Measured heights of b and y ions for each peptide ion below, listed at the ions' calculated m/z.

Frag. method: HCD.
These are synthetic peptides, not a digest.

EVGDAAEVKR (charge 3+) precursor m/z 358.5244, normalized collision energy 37
[175.12 869] y1
[201.64 40] y3^2+
[301.68 230] y5^2+
[303.21 210] y2
[337.20 200] y6^2+
[394.72 50] y7^2+
[402.28 430] y3
[531.32 629] y4
[602.36 999] y5
[673.40 360] y6
[845.45 50] y8

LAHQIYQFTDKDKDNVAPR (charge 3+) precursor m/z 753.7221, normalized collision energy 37
[175.12 270] y1
[185.13 60] b2
[272.17 380] y2
[322.19 879] b3
[343.21 410] y3
[442.28 220] y4
[450.25 629] b4
[457.74 70] y8^2+
[521.79 280] y9^2+
[556.32 999] y5
[563.33 210] b5
[579.30 110] y10^2+
[629.82 160] y11^2+
[671.35 789] y6
[703.36 210] y12^2+
[726.39 110] b6
[767.39 120] y13^2+
[799.44 909] y7
[848.92 320] y14^2+
[854.45 160] b7
[905.46 320] y15^2+
[914.47 849] y8
[969.49 150] y16^2+
[1042.56 440] y9
[1157.59 320] y10
[1258.64 460] y11
[1405.71 360] y12
[1696.83 80] y14

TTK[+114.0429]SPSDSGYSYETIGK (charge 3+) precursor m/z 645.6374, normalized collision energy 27
[147.11 30] y1
[203.10 170] b2
[204.13 200] y2
[317.22 90] y3
[355.69 20] y6^2+
[399.21 60] y7^2+
[416.20 20] b7^2+
[418.27 140] y4
[445.24 90] b3
[459.71 40] b8^2+
[480.74 60] y8^2+
[488.22 50] b9^2+
[532.27 80] b4
[547.31 210] y5
[552.76 20] y10^2+
[569.75 40] b10^2+
[613.27 30] b11^2+
[702.32 80] y13^2+
[710.37 420] y6
[745.84 70] y14^2+
[759.32 20] b13^2+
[797.40 999] y7
[831.38 70] b7
[866.90 170] y15^2+
[917.43 50] y16^2+
[918.42 70] b8
[960.47 240] y8
[975.44 280] b9
[1017.49 230] y9
[1104.52 100] y10
[1138.50 30] b10
[1219.55 60] y11
[1403.63 70] y13

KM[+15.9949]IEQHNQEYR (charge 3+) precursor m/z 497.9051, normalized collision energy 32
[175.12 357] y1
[195.11 131] b3^2+
[276.14 83] b2
[338.18 690] y2
[392.19 214] b6^2+
[423.70 357] y6^2+
[449.22 214] b7^2+
[467.22 226] y3
[487.73 190] y7^2+
[518.26 83] b4
[552.25 167] y8^2+
[577.77 107] b9^2+
[595.28 559] y4
[608.79 488] y9^2+
[646.32 143] b5
[682.31 488] y10^2+
[709.33 999] y5
[846.39 238] y6
[974.44 226] y7
[1103.49 119] y8

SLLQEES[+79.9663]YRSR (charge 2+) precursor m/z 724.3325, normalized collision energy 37
[175.12 330] y1
[201.12 999] b2
[262.15 200] y2
[314.21 190] b3
[442.27 80] b4
[581.32 90] y4

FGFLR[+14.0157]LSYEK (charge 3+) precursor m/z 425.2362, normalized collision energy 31
[147.11 340] y1
[205.10 130] b2
[276.16 100] y2
[405.23 10] y6^2+
[439.22 40] y3
[461.77 160] y7^2+
[526.25 10] y4
[535.31 320] y8^2+
[563.82 999] y9^2+
[639.33 40] y5
[809.45 20] y6
[835.48 20] b7
[922.54 40] y7
[998.55 80] b8

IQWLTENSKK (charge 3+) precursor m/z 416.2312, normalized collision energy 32
[147.11 170] y1
[238.65 20] y4^2+
[242.15 420] b2
[275.21 130] y2
[353.69 90] y6^2+
[362.24 180] y3
[410.23 130] y7^2+
[428.23 130] b3
[476.28 300] y4
[503.27 40] y8^2+
[541.31 20] b4
[550.79 20] b9^2+
[605.33 300] y5
[706.37 999] y6
[819.46 430] y7
[1005.54 10] y8

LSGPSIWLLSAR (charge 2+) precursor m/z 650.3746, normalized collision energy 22
[175.12 30] y1
[201.12 130] b2
[246.16 70] y2
[258.14 20] b3
[333.19 290] y3
[355.20 50] b4
[442.23 70] b5
[446.27 210] y4
[521.81 400] y9^2+
[550.32 999] y10^2+
[555.31 230] b6
[559.36 240] y5
[593.83 220] y11^2+
[741.39 70] b7
[745.44 869] y6
[854.48 80] b8
[858.52 100] y7
[945.55 60] y8
[967.56 80] b9
[1042.60 80] y9
[1099.63 210] y10
[1186.66 80] y11

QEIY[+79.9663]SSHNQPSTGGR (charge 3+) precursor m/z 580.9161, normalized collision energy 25
[258.11 120] b2
[287.65 160] y6^2+
[289.16 40] y3
[390.21 40] y4
[477.24 190] y5
[520.20 120] b8^2+
[520.75 40] y10^2+
[564.26 350] y11^2+
[574.29 769] y6
[685.78 999] y12^2+
[702.35 120] y7
[742.32 490] y13^2+
[806.84 40] y14^2+
[816.40 110] y8

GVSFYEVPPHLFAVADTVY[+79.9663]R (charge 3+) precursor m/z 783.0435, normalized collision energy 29
[157.10 60] b2
[244.13 50] b3
[391.20 10] b4
[418.15 10] y2
[554.26 10] b5
[618.26 50] y4
[683.30 30] b6
[686.33 70] y11^2+
[733.29 40] y5
[734.85 40] y12^2+
[782.37 20] b7
[783.38 999] y13^2+
[804.33 60] y6
[832.91 80] y14^2+
[897.43 30] y15^2+
[903.40 40] y7
[974.43 40] y8
[978.97 150] y16^2+
[1052.50 40] y17^2+
[1096.02 50] y18^2+
[1121.50 60] y9
[1234.59 30] y10
[1468.70 30] y12
[1565.75 30] y13

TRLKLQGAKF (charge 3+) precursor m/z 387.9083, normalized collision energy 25
[166.09 914] y1
[250.17 51] b4^2+
[258.16 85] b2
[275.65 51] y5^2+
[294.18 102] y2
[306.71 254] b5^2+
[332.19 68] y6^2+
[365.22 34] y3
[370.74 85] b6^2+
[371.24 152] b3
[399.25 34] b7^2+
[422.24 339] y4
[434.77 186] b8^2+
[452.78 51] y8^2+
[498.82 999] b9^2+
[499.34 796] b4
[550.30 119] y5
[612.42 85] b5
[663.38 34] y6
[740.48 68] b6
[797.50 34] b7
[868.54 135] b8

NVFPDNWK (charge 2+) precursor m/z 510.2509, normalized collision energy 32
[147.11 20] y1
[214.12 490] b2
[330.16 150] y5^2+
[333.19 100] y2
[361.19 140] b3
[403.70 80] y6^2+
[447.24 180] y3
[562.26 110] y4
[659.31 979] y5
[806.38 999] y6